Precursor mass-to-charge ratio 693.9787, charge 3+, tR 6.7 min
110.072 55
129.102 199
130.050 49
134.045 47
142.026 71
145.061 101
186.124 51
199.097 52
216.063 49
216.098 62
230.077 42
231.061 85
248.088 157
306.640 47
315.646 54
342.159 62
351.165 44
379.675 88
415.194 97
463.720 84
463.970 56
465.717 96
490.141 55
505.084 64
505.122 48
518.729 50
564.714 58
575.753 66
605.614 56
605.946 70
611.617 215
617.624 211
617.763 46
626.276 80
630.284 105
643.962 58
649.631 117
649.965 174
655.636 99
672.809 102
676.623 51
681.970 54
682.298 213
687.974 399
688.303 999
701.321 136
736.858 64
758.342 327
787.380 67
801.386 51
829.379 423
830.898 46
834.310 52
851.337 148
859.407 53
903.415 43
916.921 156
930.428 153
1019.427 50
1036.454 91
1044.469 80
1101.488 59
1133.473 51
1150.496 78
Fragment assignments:
m/z 134.045: y(1)
m/z 248.088: y(2)
m/z 851.337: y(8)
m/z 1036.454: y(10)
m/z 518.729: y(10)++
m/z 1150.496: y(11)
m/z 575.753: y(11)++
m/z 626.276: y(12)++
m/z 130.050: b(1)
m/z 415.194: b(3)
m/z 630.284: b(5)
m/z 315.646: b(5)++
m/z 701.321: b(6)
m/z 351.165: b(6)++
m/z 758.342: b(7)
m/z 379.675: b(7)++
m/z 829.379: b(8)
m/z 930.428: b(9)
m/z 465.717: b(9)++
m/z 1044.469: b(10)
m/z 1101.488: b(11)
m/z 672.809: b(13)++
m/z 736.858: b(14)++
m/z 787.380: b(15)++
m/z 830.898: b(16)++
m/z 859.407: b(17)++
m/z 916.921: b(18)++
m/z 230.077: y(2)-H2O
m/z 231.061: y(2)-NH3
m/z 490.141: y(5)-NH3
m/z 834.310: y(8)-NH3
m/z 1019.427: y(10)-NH3
m/z 1133.473: y(11)-NH3
m/z 617.763: y(12)-NH3++
m/z 199.097: b(3)-H2O++
m/z 306.640: b(5)-H2O++
m/z 342.159: b(6)-H2O++
m/z 801.386: a(8)
m/z 687.974: parent-H2O+++
m/z 688.303: parent-NH3+++
m/z 145.061: int(SG)
m/z 186.124: int(GK)
m/z 216.098: int(QS)
Plausible peptides:
- [Acetyl]-SERQSAGATNGKDKTSGDND [99%]
PTMs: acetylation on the N-terminus; Calculated mass: 2078.9101 Da; Intensity explained: 71%; Bond coverage: 17 of 19; Precursor neutral mass: 2078.914 Da

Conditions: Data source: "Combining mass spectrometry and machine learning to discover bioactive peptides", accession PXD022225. The sample analysed here came from Mus musculus. Sample conditions: material: brain; strain: C57BL/KS; genotype: Lepr db/+; health: lean control; time: age 15 weeks. Enzyme field: none; sample not digested. Which fragmentation method? HCD.